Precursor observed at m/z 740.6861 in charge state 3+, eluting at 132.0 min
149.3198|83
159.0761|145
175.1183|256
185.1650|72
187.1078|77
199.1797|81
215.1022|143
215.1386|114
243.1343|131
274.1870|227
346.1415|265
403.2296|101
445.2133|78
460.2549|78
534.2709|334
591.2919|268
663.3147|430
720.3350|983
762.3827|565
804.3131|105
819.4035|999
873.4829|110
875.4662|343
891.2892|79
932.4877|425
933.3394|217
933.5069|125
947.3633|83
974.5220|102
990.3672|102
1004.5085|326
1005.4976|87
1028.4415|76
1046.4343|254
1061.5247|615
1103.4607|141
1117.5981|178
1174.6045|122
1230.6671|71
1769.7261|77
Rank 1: VDMVDDEELLELVE[Carbamidomethyl]MEVR
Assignment confidence: 20%
Runners-up: VDMVDDEELLELVEM[Carbamidomethyl]EVR (15%); VDMVDDEE[Carbamidomethyl]LLELVEMEVR (15%); VDMVDDEELLELVEME[Carbamidomethyl]VR (10%)
Localization is not certain.
Ions assigned, assuming the first:
175.12  y1
187.11  a2
215.10  b2
215.14  internal-EL-CO
243.13  internal-EL
274.19  y2
346.14  b3
403.23  y3
445.21  b4
534.27  y4
720.34  y5
804.31  b7
819.40  y6
932.49  y7
933.34  b8
1046.43  b9
1061.52  y8
1174.60  y9

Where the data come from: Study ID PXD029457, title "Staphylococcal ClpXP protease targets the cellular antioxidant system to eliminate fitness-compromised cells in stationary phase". Origin (species): Staphylococcus aureus. Digestion: trypsin. Spectra were acquired on Orbitrap Fusion Lumos.